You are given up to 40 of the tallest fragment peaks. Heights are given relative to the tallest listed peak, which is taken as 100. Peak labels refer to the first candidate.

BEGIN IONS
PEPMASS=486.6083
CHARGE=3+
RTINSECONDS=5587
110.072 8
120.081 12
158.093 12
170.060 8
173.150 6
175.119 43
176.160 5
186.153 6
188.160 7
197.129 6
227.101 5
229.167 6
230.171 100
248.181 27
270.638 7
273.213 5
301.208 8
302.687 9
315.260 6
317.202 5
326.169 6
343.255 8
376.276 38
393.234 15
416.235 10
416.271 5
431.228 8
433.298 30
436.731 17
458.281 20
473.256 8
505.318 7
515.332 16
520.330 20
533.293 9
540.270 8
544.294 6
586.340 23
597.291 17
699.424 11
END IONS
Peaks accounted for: 230.171 whole tag | 376.276 y1 | 393.234 b1 | 416.271 y2-NH3 | 433.298 y2 | 520.330 y3 | 533.293 y8^2+ | 540.270 b2 | 597.291 b3
Peptide matches:
  (tmt)-YM(ox)GVELSGK(tmt) | 0.99
Modified residues: a TMT 6/10/11-plex tag on the N-terminus, oxidation on M2 and a TMT 6/10/11-plex tag on K9; Monoisotopic mass: 1456.8001 Da; Precursor error: +2.0 ppm; Matched intensity: 42%; Neutral mass: 1456.803 Da

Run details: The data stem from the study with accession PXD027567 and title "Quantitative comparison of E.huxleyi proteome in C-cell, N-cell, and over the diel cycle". The specimen is from Emiliania huxleyi. Digestion: trypsin. Acquired on Q Exactive HF with HCD.